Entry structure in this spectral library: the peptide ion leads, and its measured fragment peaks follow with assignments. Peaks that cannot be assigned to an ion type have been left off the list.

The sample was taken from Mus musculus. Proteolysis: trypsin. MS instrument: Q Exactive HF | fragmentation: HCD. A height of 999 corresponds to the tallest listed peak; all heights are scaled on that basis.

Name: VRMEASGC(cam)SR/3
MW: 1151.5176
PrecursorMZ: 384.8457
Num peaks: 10
112.087 427 immonium R-NH3
120.081 672 b2-NH3++
158.093 407 y1-NH3
175.119 999 y1
239.150 262 b2-NH3
422.181 229 y3
479.203 482 y4
516.258 299 b4
566.239 356 y5
587.299 242 b5
Chance of being right: 98%

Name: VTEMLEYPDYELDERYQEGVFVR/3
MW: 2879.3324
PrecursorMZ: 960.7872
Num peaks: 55
201.124 143 b2
203.103 37 TE-CO internal
213.087 45 PD internal
215.139 20 LE-CO internal
217.136 67 ML-CO internal
231.098 127 TE internal
233.096 42 EM-CO internal
243.134 94 LE internal
245.132 68 ML internal
261.090 91 EM internal
265.120 17 EY-CO internal
293.116 23 EY internal
312.155 413 b3-H2O
330.166 308 b3
344.127 33 TEM-H2O internal
356.165 53 EML-H2O internal
362.138 211 TEM internal
374.176 92 EML internal
406.199 23 LEY internal
421.254 30 y3
433.214 36 a4
443.194 37 b4-H2O
461.207 110 b4
475.221 105 TEML internal
503.221 41 EMLE internal
505.195 35 EYPD internal
546.296 49 a5
556.279 55 b5-H2O
574.290 69 b5
577.350 135 y5
641.831 319 y10++
685.317 30 b6-H2O
699.345 29 y11++
699.848 30 y11++ 13C
703.332 57 b6
733.304 57 PDYELD internal
755.884 56 y12++
756.387 57 y12++ 13C
820.413 19 y13++
866.399 32 b7
901.941 410 y14++
997.511 42 y8
999.462 72 y16-NH3++
1007.979 999 y16++
1080.994 47 y17-NH3++
1089.514 599 y17++
1145.028 103 y18-H2O++
1154.041 567 y18++
1210.582 328 y19++
1276.098 171 y20++
1282.658 119 y10
1331.619 31 y21-H2O++
1340.618 106 y21++
1382.619 27 y22-NH3++
1391.141 26 y22++
Chance of being right: 99%

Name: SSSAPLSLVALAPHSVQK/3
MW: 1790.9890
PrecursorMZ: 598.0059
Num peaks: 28
129.103 459 y1-H2O
130.087 146 y1-NH3
147.077 303 a2
147.113 269 y1
157.061 127 b2-H2O
175.072 285 b2
244.093 740 b3-H2O
275.173 76 y2
280.165 150 PLS-H2O internal
298.176 327 PLS internal
315.131 256 b4-H2O
348.195 111 y6++
353.218 84 ALAP internal
411.261 208 PLSL internal
461.274 151 y4
510.328 149 PLSLV internal
581.370 157 PLSLVA internal
625.368 73 y12++
657.360 92 b14-H2O++
666.359 85 b14++
677.370 100 y6-H2O
695.383 999 y6
766.422 470 y7
879.507 336 y8
950.544 805 y9
1049.609 410 y10
1162.692 133 y11
1249.734 234 y12
Chance of being right: 99%

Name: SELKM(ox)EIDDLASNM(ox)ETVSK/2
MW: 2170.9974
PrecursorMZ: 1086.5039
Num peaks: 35
217.082 552 b2
234.145 605 y2
242.186 632 LK internal
330.165 323 b3
333.214 370 y3
434.261 391 y4
458.262 218 b4
541.294 339 b5-CH4SO
563.313 172 y5
605.293 249 b5
710.348 188 y6
734.333 232 b6
783.421 236 b7-CH4SO
819.430 174 a7
824.381 196 y7
847.415 733 b7
911.411 999 y8
913.422 186 y16-NH3++
918.453 236 y9-CH4SO
962.444 288 b8
982.449 767 y9
1013.480 404 b9-CH4SO
1031.533 367 y10-CH4SO
1077.492 629 b9
1095.536 478 y10
1126.561 187 b10-CH4SO
1146.559 266 y11-CH4SO
1190.548 261 b10
1210.558 419 y11
1261.593 765 b11
1325.601 913 y12
1374.673 277 y13-CH4SO
1438.667 614 y13
1567.712 443 y14
1714.728 453 y15
Chance of being right: 99%

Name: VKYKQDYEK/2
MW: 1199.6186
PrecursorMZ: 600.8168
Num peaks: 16
84.081 223 immonium K-NH3
129.103 999 y1-H2O
130.087 106 y1-NH3
136.076 33 immonium Y
147.113 168 y1
228.171 130 b2
258.147 45 y2-H2O
391.236 44 b3
439.220 102 y3
551.283 176 y8++
664.290 47 y5-H2O
665.280 53 y5-NH3
682.305 116 y5
810.396 131 y6
973.463 406 y7
1054.526 52 b8
Chance of being right: 99%

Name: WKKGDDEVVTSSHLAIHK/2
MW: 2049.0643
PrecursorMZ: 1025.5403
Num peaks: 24
266.161 314 y2-H2O
284.172 778 y2
298.155 881 b2-NH3
315.181 300 b2
468.294 411 y4
615.324 229 b5
718.438 228 y6
730.353 421 b6
859.398 258 b7
859.954 201 y16-NH3++
868.453 816 y16++
952.486 780 b17++
958.458 458 b8
1016.519 524 precursor-H2O++
1057.525 260 b9
1092.618 999 y10
1191.683 299 y11
1320.711 299 y12
1435.735 305 y13
1550.769 242 y14
1607.781 910 y15
1653.818 449 b15
1735.895 246 y16
1766.881 651 b16
Chance of being right: 99%